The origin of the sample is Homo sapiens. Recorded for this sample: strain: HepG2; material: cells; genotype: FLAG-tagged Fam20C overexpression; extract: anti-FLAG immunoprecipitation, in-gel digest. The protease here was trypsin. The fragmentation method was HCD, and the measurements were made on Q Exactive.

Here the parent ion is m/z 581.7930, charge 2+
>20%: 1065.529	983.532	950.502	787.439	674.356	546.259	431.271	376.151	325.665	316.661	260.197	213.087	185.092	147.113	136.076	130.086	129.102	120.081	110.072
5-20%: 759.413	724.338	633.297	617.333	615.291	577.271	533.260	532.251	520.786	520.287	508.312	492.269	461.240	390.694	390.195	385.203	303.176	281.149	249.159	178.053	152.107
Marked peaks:
147.113 → y1
431.271 → y3
617.333 → y5
674.356 → y6
787.439 → y7
950.502 → y8
1065.529 → y9
213.087 → b2
376.151 → b3
546.259 → b5
129.102 → y1-H2O
130.086 → y1-NH3
185.092 → a2
136.076 → Y immonium
Candidates:
#1 PDYLGADQRK | high, 90%
Modifications: none; Calculated mass: 1161.5778 Da; Share of listed intensity explained: 61%; Bond coverage: 7 of 9; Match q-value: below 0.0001; Protein: 26S proteasome regulatory subunit 7 (PSMC2, P35998); Protein positions: 2-11; Protein's organism: Homo sapiens; Observed mass: 1161.571 Da